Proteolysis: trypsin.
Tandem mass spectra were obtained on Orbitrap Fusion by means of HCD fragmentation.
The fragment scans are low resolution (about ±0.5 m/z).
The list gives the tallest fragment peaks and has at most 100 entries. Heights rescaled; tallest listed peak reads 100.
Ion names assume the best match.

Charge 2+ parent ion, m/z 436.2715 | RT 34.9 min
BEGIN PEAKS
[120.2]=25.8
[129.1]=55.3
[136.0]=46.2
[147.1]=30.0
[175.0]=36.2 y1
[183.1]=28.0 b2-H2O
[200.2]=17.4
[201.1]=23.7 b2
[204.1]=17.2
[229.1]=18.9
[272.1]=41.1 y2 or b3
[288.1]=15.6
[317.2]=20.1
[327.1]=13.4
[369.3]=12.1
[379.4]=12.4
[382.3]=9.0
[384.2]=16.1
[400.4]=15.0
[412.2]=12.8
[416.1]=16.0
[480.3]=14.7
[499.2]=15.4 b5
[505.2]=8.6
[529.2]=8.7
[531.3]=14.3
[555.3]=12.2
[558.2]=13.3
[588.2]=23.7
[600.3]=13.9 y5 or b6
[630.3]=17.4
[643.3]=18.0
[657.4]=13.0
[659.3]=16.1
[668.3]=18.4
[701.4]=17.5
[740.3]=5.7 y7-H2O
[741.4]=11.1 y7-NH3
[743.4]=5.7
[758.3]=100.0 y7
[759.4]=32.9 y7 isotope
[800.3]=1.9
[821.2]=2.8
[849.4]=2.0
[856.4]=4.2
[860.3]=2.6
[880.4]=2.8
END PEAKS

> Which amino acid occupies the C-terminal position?
Arginine, i.e. R.

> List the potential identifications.
1. ISAKVTPR (90%)
2. KIVDQIR (5%)
More than one peptide fits the precursor and some of the fragments.